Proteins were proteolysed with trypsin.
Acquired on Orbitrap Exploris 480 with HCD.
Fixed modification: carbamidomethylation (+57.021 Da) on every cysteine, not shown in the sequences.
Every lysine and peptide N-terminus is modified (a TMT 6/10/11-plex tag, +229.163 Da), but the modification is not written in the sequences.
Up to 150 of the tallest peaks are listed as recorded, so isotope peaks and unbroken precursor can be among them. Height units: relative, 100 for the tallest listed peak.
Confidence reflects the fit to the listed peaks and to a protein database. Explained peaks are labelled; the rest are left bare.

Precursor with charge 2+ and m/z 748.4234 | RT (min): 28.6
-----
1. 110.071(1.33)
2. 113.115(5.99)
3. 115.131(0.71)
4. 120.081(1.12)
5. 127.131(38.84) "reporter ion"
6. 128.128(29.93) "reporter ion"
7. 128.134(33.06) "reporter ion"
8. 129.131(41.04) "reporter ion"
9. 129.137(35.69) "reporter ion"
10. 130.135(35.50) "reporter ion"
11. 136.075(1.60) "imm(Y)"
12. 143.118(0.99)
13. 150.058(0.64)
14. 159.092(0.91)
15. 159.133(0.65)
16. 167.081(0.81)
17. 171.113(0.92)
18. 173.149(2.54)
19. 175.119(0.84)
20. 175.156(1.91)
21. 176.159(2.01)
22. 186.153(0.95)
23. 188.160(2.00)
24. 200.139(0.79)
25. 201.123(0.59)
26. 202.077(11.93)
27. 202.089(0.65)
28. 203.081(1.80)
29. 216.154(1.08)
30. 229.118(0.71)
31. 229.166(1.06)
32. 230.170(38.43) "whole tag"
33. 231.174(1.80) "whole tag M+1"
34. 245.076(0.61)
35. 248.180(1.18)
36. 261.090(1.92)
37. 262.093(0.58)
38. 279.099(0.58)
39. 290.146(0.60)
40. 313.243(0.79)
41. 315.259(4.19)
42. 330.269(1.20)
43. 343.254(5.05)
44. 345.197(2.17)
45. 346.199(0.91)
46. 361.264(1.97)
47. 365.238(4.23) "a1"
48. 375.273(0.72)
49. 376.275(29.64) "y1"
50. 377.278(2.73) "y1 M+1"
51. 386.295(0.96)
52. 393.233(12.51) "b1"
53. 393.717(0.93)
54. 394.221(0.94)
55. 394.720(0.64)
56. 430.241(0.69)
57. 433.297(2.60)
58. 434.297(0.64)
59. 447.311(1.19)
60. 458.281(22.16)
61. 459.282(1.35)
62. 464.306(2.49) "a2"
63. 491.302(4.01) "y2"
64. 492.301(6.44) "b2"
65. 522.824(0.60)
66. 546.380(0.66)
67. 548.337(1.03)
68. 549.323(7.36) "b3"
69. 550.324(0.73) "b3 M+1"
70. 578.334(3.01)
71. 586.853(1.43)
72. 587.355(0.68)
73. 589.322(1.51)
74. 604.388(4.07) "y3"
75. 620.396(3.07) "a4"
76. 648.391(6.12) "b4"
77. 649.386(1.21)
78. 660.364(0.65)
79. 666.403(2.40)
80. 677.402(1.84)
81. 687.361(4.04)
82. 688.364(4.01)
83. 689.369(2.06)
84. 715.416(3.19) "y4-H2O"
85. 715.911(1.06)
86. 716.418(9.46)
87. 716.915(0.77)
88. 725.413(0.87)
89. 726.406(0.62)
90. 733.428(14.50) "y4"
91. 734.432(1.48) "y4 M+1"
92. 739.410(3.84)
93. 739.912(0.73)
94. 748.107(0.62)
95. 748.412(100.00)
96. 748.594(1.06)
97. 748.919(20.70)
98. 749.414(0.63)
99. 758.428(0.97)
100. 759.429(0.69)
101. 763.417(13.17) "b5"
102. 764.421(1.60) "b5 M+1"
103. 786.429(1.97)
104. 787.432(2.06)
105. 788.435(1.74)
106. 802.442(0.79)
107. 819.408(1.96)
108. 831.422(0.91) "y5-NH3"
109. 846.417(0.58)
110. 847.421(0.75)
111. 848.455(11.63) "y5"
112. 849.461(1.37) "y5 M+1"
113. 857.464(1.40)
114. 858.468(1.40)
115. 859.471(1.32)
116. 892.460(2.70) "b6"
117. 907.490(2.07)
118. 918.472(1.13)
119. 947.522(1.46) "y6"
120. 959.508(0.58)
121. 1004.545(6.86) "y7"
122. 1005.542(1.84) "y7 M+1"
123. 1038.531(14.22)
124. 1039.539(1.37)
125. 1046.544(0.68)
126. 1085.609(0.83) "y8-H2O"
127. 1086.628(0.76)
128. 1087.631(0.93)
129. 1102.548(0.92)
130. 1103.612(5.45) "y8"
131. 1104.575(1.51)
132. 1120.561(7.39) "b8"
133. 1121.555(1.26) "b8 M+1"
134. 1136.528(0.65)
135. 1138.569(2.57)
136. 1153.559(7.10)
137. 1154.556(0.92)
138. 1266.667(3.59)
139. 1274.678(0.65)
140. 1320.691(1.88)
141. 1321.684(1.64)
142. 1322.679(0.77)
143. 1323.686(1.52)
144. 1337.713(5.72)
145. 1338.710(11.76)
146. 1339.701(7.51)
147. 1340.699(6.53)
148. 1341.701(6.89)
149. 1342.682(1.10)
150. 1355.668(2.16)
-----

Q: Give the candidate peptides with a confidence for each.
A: YVGVN[+0.9840]ELDK, 0.99

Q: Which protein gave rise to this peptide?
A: Signal recognition particle receptor FtsY (ftsY, A0A1N7LSQ4, Chryseobacterium gambrini), residues 79 to 87; number of other genes with the same peptide: 1.

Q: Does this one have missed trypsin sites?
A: Count: 0.

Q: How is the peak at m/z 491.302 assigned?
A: What appears at m/z 491.302 is y2, namely the last 2 residues (DK), charge 1+.

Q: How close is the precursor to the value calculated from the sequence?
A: Calc. m/z 748.4241, error -0.9 ppm.